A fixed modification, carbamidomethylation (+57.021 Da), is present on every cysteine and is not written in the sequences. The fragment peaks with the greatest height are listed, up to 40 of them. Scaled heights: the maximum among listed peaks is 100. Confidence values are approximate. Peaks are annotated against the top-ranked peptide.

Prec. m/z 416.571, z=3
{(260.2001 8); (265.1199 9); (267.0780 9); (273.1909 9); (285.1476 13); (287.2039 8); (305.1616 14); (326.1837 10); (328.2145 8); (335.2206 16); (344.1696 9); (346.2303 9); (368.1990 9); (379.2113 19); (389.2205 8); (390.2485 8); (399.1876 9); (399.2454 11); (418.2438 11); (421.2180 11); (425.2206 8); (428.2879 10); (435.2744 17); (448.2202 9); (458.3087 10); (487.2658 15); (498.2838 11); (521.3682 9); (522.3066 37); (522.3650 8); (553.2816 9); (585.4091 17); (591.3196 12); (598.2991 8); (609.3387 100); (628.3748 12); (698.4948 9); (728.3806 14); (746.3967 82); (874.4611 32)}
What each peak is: 609.3387 y5; 746.3967 y6; 522.3066 y4; 874.4611 y7; 379.2113 int(IQH); 435.2744 y3; 305.1616 y2-17; 418.2438 y3-17; 389.2205 int(FIQ)
Possible identities: {"IFIQHSSLFR": "very strong"}
Elemental formula: C59H90N16O14 | Theoretical neutral mass: 1246.6822 Da | Share of listed intensity explained: 50% | Observed mass: 1246.691 Da | Order not fixed by the main ion series: I1-I3, L8-R10

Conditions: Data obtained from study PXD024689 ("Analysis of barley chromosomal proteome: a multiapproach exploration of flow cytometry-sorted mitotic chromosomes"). Sample source (organism): Hordeum vulgare. Conditions of this sample: strain: Morex. Digest: trypsin. For these measurements the instrument was maXis.